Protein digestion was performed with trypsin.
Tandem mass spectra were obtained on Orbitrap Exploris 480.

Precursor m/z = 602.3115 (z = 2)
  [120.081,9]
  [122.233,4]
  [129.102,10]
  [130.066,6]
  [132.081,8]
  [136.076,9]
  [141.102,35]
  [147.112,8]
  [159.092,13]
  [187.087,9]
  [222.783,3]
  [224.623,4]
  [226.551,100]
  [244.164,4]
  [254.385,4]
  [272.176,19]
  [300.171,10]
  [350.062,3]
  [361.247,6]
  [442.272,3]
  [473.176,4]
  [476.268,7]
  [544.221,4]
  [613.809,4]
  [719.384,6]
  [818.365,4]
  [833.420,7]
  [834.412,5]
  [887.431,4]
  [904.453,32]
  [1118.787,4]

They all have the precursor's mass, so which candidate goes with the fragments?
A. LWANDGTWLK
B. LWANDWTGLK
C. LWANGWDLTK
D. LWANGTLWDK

C
Series b and y, matched ions: 5 for A, 5 for B, 7 for C and 5 for D.

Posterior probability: 99%
Ion assignments: [(129.10, "y1-H2O"), (147.11, "y1"), (159.09, "W immonium"), (272.18, "a2"), (300.17, "b2"), (361.25, "y3"), (473.18, "internal NGWD"), (476.27, "y4"), (719.38, "y6"), (833.42, "y7"), (887.43, "y8-NH3"), (904.45, "y8")]